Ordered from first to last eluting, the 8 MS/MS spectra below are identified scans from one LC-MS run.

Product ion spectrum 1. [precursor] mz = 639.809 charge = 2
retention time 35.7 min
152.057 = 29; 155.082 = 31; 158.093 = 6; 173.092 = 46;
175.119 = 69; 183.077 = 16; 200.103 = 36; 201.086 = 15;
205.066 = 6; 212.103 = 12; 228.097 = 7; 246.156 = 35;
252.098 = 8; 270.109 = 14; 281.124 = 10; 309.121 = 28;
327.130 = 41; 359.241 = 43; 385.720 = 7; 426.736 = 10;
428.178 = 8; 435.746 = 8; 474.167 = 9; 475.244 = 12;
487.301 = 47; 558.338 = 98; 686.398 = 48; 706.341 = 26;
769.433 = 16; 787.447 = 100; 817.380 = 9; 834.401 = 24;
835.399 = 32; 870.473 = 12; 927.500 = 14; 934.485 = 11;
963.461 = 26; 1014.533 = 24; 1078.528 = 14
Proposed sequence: EASGM(ox)TQAQLAR
ID confidence: firm, 99%
Matched peaks:
m/z 158.09: y_1-NH3
m/z 173.09: a_2
m/z 175.12: y_1
m/z 183.08: b_2-H2O
m/z 200.10: internal-QA
m/z 201.09: b_2
m/z 205.07: internal-GM(ox)
m/z 246.16: y_2
m/z 270.11: b_3-H2O
m/z 327.13: b_4-H2O
m/z 359.24: y_3
m/z 428.18: b_5-CH4SO
m/z 474.17: b_5-H2O
m/z 487.30: y_4
m/z 558.34: y_5
m/z 686.40: y_6
m/z 769.43: y_7-H2O
m/z 787.45: y_7
m/z 927.50: y_9-CH4SO
m/z 934.49: y_8
m/z 1014.53: y_10-CH4SO
m/z 1078.53: y_10

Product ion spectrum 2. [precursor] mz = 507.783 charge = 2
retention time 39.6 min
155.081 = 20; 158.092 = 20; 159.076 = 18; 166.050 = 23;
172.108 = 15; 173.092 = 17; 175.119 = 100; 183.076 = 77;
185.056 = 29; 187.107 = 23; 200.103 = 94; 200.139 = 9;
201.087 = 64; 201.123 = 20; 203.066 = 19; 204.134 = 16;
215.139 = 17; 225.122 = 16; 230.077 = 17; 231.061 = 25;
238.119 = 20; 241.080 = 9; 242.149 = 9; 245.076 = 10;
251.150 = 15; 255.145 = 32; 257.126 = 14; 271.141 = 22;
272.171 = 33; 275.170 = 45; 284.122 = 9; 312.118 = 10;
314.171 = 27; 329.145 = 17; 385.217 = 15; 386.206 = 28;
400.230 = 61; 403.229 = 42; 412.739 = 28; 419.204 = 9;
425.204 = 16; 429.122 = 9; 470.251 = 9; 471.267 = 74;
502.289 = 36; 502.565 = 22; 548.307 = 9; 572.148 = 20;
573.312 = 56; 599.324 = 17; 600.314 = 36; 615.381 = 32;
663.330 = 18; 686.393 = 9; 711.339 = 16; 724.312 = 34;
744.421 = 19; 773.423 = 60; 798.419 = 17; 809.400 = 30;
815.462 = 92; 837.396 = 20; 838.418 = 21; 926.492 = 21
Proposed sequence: AQAELVQAGK
ID confidence: firm, 99%
Matched peaks:
m/z 172.11: a_2
m/z 183.08: b_2-NH3
m/z 187.11: y_2-NH3
m/z 200.10: b_2
m/z 204.13: y_2
m/z 257.13: internal-QAG
m/z 271.14: b_3
m/z 275.17: y_3
m/z 314.17: internal-AEL
m/z 329.15: internal-QAE
m/z 385.22: y_4-H2O
m/z 386.21: y_4-NH3
m/z 403.23: y_4
m/z 615.38: y_6
m/z 744.42: y_7
m/z 815.46: y_8
m/z 926.49: y_9-NH3
Probable co-eluting peptide: SHRNDGGLIAGAQAR [z=3] - y_1 175.12, y_6 573.31, y_7 686.39, b_7 724.31, b_8 837.40

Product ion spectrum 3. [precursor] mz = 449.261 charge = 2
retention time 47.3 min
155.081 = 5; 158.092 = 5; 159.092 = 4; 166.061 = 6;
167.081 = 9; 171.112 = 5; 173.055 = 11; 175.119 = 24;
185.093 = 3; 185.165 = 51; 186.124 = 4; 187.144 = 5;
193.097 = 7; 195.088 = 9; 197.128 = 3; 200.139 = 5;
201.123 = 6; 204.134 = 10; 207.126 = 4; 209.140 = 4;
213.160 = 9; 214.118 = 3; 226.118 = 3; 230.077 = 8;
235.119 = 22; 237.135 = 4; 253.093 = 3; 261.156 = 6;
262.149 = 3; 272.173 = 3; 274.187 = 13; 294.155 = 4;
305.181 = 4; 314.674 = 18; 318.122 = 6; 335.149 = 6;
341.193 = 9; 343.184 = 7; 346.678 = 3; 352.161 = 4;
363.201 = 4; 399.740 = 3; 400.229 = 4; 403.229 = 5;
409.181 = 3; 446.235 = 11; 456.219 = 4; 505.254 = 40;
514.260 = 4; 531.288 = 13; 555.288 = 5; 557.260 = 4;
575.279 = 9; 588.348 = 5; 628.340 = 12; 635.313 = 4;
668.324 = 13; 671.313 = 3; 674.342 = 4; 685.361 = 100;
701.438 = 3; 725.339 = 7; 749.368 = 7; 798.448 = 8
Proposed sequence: VIGPQEVR
ID confidence: firm, 99%
Matched peaks:
m/z 155.08: internal-GP
m/z 158.09: y_1-NH3
m/z 171.11: internal-IG
m/z 175.12: y_1
m/z 185.17: a_2
m/z 213.16: b_2
m/z 226.12: internal-PQ
m/z 274.19: y_2
m/z 314.67: y_5^2
m/z 343.18: y_6^2
m/z 403.23: y_3
m/z 514.26: y_4-NH3
m/z 531.29: y_4
m/z 628.34: y_5
m/z 685.36: y_6
m/z 798.45: y_7
Probable co-eluting peptide: SKPHVNIGTIGHVDHGK [z=4] - y_2 204.13, y_3 341.19, y_4 456.22, y_5 555.29, y_7 749.37

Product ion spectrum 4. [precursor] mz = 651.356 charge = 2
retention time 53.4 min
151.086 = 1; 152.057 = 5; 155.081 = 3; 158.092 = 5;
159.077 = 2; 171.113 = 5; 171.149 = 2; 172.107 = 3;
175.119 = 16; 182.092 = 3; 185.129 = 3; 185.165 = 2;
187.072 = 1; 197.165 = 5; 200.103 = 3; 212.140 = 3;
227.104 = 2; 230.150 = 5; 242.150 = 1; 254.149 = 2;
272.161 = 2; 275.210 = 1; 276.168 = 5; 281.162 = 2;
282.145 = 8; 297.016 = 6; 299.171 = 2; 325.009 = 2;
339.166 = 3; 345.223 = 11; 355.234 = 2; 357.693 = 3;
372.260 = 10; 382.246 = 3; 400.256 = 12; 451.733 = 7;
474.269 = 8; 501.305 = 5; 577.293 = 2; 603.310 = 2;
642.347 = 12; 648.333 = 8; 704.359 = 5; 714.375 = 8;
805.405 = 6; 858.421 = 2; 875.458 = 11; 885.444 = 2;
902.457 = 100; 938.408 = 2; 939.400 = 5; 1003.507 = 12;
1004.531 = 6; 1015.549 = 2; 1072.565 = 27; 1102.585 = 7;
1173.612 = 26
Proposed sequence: KTGLPTTEEGLR
ID confidence: firm, 99%
Matched peaks:
m/z 158.09: y_1-NH3
m/z 159.08: internal-TG
m/z 171.11: internal-GL
m/z 175.12: y_1
m/z 187.07: internal-EG
m/z 212.14: b_2-H2O
m/z 230.15: b_2
m/z 254.15: internal-TGL-H2O
m/z 272.16: internal-TGL
m/z 345.22: y_3
m/z 372.26: a_4
m/z 382.25: b_4-H2O
m/z 400.26: b_4
m/z 451.73: y_8^2
m/z 474.27: y_4
m/z 603.31: y_5
m/z 642.35: parent-H2O^2
m/z 704.36: y_6
m/z 805.41: y_7
m/z 902.46: y_8
m/z 1015.55: y_9
m/z 1072.57: y_10
m/z 1173.61: y_11

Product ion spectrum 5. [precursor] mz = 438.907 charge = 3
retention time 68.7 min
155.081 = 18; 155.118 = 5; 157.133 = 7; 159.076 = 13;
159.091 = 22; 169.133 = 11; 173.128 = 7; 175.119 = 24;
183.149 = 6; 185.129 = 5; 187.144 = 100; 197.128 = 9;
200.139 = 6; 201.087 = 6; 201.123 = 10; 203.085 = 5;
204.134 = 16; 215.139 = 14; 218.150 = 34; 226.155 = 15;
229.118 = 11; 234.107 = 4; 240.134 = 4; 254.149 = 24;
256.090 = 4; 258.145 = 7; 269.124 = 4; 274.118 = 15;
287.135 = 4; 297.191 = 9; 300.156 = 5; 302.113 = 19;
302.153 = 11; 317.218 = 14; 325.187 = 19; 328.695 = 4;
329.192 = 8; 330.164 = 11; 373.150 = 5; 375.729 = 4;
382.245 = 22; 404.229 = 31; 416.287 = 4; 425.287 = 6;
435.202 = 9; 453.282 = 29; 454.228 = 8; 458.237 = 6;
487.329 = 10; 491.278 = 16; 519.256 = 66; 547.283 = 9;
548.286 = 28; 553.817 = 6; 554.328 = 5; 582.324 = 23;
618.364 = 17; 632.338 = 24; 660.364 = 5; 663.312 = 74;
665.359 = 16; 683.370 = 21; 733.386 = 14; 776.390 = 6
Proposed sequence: KPGVAETIDWAK
ID confidence: firm, 99%
Matched peaks:
m/z 159.09: imm W
m/z 200.14: y_2-H2O
m/z 201.12: y_2-NH3
m/z 218.15: y_2
m/z 226.16: b_2
m/z 254.15: internal-PGV
m/z 300.16: internal-VAE
m/z 325.19: internal-PGVA
m/z 330.16: internal-TID
m/z 373.15: internal-DWA
m/z 382.25: b_4
m/z 404.23: y_3
m/z 425.29: a_5
m/z 453.28: b_5
m/z 454.23: internal-PGVAE
m/z 458.24: y_8-H2O^2
m/z 519.26: y_4
m/z 554.33: a_6
m/z 582.32: b_6
m/z 632.34: y_5
m/z 665.36: b_7-H2O
m/z 683.37: b_7
m/z 733.39: y_6

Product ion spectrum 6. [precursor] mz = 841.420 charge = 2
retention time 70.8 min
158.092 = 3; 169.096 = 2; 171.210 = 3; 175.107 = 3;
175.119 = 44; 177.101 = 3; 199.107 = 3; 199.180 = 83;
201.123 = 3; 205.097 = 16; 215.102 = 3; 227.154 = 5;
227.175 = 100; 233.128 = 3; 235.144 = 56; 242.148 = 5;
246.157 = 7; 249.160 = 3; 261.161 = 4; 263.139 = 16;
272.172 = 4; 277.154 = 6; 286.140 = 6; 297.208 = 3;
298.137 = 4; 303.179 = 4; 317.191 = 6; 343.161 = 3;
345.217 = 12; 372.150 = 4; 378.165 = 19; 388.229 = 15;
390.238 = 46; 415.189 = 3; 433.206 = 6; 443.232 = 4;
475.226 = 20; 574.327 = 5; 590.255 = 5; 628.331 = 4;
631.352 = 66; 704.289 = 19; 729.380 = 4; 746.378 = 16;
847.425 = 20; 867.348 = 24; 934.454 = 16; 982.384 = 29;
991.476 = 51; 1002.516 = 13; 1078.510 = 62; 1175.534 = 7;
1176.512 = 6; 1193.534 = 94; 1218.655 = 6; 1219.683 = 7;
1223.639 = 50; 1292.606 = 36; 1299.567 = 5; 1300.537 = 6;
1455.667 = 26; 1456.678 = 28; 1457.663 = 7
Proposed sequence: LIYVDSGSTDGSVAAAR
ID confidence: firm, 99%
Matched peaks:
m/z 158.09: y_1-NH3
m/z 175.12: y_1
m/z 199.18: a_2
m/z 215.10: internal-VD
m/z 227.18: b_2
m/z 235.14: internal-YV-CO
m/z 242.15: internal-VAA
m/z 246.16: y_2
m/z 249.16: internal-IY-CO
m/z 263.14: internal-YV
m/z 277.15: internal-IY
m/z 317.19: y_3
m/z 378.17: internal-YVD
m/z 388.23: y_4
m/z 390.24: b_3
m/z 574.33: y_6
m/z 631.35: y_7
m/z 746.38: y_8
m/z 847.43: y_9
m/z 934.45: y_10
m/z 991.48: y_11
m/z 1078.51: y_12
m/z 1175.53: y_13-H2O
m/z 1176.51: y_13-NH3
m/z 1193.53: y_13
m/z 1292.61: y_14
m/z 1455.67: y_15
m/z 1456.68: y_15+i

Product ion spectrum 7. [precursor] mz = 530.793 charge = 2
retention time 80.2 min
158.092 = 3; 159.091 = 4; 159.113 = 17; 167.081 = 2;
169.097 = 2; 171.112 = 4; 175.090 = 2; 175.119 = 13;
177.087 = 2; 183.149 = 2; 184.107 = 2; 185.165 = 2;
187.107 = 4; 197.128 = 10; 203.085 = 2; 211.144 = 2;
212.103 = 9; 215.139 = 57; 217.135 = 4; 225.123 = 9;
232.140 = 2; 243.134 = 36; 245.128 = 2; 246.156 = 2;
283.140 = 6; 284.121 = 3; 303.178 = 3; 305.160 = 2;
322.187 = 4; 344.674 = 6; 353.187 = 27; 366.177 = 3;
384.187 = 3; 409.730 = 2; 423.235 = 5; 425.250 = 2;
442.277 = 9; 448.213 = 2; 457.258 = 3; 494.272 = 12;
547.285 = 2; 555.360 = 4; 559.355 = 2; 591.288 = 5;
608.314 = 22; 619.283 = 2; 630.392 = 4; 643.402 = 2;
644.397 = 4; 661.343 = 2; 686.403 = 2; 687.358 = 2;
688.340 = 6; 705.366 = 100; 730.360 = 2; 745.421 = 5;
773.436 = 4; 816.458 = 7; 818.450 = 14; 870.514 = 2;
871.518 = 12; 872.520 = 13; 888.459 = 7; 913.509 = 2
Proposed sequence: FPADAAILSR
ID confidence: good, 90%
Not ruled out: ELLPNATFR - speculative, 5%
Different peptides fit this precursor.
Matched peaks, assuming the first:
m/z 158.09: y_1-NH3
m/z 175.12: y_1
m/z 217.14: a_2
m/z 245.13: b_2
m/z 457.26: y_9^2
m/z 559.36: y_5
m/z 630.39: y_6
m/z 745.42: y_7
m/z 816.46: y_8
m/z 913.51: y_9
Probable co-eluting peptide: AVDSMIPIGR [z=2] - b_2 171.11, y_2 232.14, y_4 442.28, y_5 555.36, y_6 686.40, y_7 773.44, y_8 888.46

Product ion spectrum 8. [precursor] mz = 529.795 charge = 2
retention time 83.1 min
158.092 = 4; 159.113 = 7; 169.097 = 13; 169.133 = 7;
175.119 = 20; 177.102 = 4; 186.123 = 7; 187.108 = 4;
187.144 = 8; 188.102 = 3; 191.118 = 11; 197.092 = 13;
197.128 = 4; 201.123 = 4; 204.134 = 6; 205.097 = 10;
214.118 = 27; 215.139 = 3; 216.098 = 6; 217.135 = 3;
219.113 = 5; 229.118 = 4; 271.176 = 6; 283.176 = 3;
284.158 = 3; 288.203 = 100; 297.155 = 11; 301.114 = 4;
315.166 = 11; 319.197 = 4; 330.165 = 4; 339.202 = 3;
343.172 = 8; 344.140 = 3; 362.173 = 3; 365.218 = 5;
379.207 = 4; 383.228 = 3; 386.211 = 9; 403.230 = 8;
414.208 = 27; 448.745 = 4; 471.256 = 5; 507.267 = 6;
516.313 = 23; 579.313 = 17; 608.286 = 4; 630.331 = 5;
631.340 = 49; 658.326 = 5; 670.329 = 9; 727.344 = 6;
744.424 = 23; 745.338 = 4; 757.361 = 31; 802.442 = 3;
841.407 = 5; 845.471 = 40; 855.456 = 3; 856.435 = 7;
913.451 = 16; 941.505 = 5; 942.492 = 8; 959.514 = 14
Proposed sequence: VNTLDLDLR
ID confidence: firm, 99%
Matched peaks:
m/z 158.09: y_1-NH3
m/z 175.12: y_1
m/z 186.12: a_2
m/z 187.14: internal-TL-CO
m/z 188.10: internal-NT-CO
m/z 197.09: b_2-NH3
m/z 197.13: internal-TL-H2O
m/z 201.12: internal-LD-CO
m/z 214.12: b_2
m/z 215.14: internal-TL
m/z 216.10: internal-NT
m/z 229.12: internal-LD
m/z 271.18: y_2-NH3
m/z 288.20: y_2
m/z 297.16: b_3-H2O
m/z 315.17: b_3
m/z 330.17: internal-TLD
m/z 403.23: y_3
m/z 471.26: y_8-H2O^2
m/z 516.31: y_4
m/z 631.34: y_5
m/z 744.42: y_6
m/z 845.47: y_7
m/z 941.51: y_8-H2O
m/z 942.49: y_8-NH3
m/z 959.51: y_8
Probable co-eluting peptide: FGVSYQGFR [z=2] - b_2 205.10, y_3 379.21, y_4 507.27, y_5 670.33, y_6 757.36, y_7 856.44, y_8 913.45

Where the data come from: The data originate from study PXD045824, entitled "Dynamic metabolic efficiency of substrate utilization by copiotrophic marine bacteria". The study covers Alteromonas macleodii and Ruegeria pomeroyi DSS-3. Sample details: strain: DSS-3; material: cells; medium: acetate. enzyme=trypsin. Instrument = Orbitrap Fusion.